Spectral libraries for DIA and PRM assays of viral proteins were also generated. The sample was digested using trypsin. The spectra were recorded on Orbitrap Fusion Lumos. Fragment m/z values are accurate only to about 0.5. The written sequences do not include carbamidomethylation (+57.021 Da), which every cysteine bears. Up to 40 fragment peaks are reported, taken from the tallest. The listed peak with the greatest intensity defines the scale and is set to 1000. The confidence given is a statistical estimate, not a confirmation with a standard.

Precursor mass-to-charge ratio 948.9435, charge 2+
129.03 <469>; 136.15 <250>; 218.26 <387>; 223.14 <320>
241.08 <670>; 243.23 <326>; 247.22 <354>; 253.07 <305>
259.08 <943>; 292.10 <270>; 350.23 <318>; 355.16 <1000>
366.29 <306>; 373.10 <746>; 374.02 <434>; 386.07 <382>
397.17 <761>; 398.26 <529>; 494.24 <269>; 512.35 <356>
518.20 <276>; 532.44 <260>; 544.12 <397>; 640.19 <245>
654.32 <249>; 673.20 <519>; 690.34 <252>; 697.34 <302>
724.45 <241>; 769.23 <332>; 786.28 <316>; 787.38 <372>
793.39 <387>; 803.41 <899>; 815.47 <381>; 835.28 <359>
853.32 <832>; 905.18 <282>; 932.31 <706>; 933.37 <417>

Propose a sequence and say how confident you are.
EENMGQYIEYKDHIK 99%

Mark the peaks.
129.03 [y1-H2O] | 136.15 [imm. Y] | 241.08 [b2-H2O] | 259.08 [b2] | 355.16 [b3-H2O] | 373.10 [b3] | 397.17 [y3] | 494.24 [y4-H2O] | 512.35 [y4] | 544.12 [b5-NH3] | 640.19 [y5] | 697.34 [y11(2+)] | 803.41 [y6] | 932.31 [y7] | 933.37 [y7 13C]

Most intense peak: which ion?
It is b3-H2O at m/z 355.16: the first 3 residues (EEN), charge 1+ after loss of water.

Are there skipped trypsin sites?
Missed after K11; count 1.

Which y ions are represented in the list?
y3, y4, y5, y6, y7 and y11.